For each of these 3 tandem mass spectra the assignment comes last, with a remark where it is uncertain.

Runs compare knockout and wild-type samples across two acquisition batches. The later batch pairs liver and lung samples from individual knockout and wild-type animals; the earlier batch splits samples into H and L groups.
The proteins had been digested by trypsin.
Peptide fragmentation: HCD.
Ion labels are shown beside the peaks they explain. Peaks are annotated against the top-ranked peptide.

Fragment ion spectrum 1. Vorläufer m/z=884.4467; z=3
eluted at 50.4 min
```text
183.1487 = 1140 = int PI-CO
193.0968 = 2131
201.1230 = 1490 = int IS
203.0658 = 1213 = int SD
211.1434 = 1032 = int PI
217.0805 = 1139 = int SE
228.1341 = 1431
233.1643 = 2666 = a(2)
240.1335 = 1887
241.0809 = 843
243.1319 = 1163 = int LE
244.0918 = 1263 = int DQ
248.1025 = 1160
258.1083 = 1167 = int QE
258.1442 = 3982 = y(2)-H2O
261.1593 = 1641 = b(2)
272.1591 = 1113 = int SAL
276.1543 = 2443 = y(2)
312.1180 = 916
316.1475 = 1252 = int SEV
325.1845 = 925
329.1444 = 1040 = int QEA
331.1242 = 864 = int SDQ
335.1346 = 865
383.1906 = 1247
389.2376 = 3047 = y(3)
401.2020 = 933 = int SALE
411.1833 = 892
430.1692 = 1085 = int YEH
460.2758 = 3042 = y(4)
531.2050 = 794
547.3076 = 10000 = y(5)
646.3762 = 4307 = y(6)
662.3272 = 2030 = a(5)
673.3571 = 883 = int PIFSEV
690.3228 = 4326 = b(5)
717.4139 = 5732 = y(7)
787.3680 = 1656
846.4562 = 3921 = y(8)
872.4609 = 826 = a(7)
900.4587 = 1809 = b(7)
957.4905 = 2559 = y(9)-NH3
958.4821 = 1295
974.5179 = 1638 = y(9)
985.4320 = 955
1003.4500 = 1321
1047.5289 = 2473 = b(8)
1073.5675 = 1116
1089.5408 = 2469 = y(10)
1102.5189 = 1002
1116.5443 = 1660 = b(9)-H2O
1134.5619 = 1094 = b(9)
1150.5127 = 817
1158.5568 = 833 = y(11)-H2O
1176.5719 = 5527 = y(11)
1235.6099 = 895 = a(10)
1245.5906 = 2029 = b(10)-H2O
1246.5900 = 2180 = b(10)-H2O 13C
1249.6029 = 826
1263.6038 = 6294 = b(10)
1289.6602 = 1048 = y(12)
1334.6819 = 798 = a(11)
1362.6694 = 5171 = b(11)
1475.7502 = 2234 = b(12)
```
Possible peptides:
1. LFYEHPIFSEVISDQEAVSALEK, probability 99%
Chemical formula: C122H183N27O39
Residues whose order the peaks leave open: L1-F2, Y3-H5, P6-I7, E22-K23

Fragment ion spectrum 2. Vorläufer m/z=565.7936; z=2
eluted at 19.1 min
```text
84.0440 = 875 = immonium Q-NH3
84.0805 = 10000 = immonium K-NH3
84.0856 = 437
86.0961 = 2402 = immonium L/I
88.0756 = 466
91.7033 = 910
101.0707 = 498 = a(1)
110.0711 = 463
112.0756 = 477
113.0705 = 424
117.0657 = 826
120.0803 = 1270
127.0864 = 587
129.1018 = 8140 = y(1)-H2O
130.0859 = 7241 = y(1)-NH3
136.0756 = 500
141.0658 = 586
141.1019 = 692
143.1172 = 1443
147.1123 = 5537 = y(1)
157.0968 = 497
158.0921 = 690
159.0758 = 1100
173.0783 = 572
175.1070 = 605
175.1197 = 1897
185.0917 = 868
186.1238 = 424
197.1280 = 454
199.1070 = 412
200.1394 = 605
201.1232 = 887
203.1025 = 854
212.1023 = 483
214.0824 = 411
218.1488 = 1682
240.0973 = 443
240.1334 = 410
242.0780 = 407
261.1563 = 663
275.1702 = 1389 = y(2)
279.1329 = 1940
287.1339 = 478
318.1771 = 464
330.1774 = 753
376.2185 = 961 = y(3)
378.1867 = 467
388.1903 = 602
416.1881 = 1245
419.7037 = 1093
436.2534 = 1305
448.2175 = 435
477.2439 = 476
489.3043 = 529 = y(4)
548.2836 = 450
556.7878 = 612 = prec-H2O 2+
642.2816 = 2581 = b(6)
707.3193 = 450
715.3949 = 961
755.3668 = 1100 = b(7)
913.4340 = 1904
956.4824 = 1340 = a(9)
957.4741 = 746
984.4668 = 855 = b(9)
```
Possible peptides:
1. QSNPSQLTQK, probability 35%
2. none of these, probability 65%

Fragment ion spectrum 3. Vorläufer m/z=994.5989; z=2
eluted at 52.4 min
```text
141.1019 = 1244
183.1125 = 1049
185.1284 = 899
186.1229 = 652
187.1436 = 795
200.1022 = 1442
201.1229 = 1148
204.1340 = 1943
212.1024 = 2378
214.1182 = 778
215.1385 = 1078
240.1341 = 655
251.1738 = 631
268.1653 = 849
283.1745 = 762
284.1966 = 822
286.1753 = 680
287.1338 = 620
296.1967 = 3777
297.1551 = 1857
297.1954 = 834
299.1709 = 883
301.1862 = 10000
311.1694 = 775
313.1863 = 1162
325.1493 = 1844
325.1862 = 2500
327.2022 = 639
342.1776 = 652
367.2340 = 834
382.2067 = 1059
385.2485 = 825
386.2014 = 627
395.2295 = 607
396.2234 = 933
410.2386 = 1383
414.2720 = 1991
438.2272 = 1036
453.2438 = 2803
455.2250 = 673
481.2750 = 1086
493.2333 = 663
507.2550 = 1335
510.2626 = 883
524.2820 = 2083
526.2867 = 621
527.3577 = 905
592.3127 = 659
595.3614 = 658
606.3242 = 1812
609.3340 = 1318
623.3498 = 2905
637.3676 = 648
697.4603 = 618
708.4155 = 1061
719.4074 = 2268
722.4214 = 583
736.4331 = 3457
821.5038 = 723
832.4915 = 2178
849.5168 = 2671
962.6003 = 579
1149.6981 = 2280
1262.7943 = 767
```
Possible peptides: unknown